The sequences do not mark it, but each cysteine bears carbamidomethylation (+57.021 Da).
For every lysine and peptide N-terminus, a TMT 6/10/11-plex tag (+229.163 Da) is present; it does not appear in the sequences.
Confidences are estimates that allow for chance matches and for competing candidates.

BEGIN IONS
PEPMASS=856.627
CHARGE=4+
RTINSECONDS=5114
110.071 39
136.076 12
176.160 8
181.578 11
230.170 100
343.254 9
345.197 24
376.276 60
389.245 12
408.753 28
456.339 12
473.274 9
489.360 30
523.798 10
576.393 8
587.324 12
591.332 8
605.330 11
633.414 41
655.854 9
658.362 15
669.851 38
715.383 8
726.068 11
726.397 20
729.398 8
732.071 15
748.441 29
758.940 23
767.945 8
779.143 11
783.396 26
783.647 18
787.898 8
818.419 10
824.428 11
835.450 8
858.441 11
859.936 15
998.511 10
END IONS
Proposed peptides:
* NKDETYEIDS(ph)T(ph)VENDS(ph)HDGSLK (95%)
Formula: C126[13C]12H221N31[15N]3O60P3
Theoretical neutral mass: 3422.4814 Da
Intensity explained: 59%
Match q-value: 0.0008
Source protein: Pre-mRNA-processing-splicing factor 8, putative (PF3D7_0405400, Q8I1X5)
Position in protein: 842-863
Annotated peaks: 376.276 = y1, 489.360 = y2, 576.393 = y3, 633.414 = y4, 748.441 = y5, 408.753 = b3 2+, 473.274 = b4 2+, 523.798 = b5 2+, 605.330 = b6 2+, 669.851 = b7 2+, 726.397 = b8 2+, 818.419 = b10-H3PO4 2+, 110.071 = immonium H, 136.076 = immonium Y, 230.170 = cleaved tag

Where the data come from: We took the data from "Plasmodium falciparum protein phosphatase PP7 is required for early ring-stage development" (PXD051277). Sample organism: Plasmodium falciparum 3D7. The protease here was trypsin. The instrument was Orbitrap Eclipse, and the fragmentation method was HCD.